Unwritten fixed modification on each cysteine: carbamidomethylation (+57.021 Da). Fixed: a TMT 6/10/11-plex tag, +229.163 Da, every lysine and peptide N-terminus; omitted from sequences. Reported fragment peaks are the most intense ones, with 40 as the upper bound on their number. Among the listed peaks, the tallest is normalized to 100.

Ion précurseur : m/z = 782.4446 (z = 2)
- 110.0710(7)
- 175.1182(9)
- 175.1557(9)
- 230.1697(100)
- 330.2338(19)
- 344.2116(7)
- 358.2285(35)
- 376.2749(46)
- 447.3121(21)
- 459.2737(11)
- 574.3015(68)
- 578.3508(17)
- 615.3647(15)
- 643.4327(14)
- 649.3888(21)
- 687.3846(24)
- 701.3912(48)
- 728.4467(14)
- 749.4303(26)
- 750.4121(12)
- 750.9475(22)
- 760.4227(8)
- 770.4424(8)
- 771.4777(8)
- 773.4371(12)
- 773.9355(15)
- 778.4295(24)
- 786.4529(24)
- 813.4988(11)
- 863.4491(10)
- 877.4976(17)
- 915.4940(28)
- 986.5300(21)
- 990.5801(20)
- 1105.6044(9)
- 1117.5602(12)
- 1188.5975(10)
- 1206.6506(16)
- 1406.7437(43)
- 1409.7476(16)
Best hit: QSELSLM[Oxidation]GPK
Estimated probability: 40%
Neutral mass: 1562.875 Da
Peaks accounted for: 376.27 y1 | 877.50 y6 | 990.58 y7 | 1206.65 y9 | 358.23 b1 | 574.30 b3 | 687.38 b4 | 1188.60 b9 | 813.50 y6-CH4SO | 330.23 a1 | 773.44 precursor-H2O^2 | 773.94 precursor-NH3^2 | 230.17 cleaved tag

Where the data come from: Species in the dataset: Homo sapiens and Mus musculus. The sample: method: TMT isobaric labelling, high pH reversed-phase fractionation, nanoLC-MS/MS DDA; fraction: fraction 11. Protein cleavage by trypsin. Fragmented by HCD.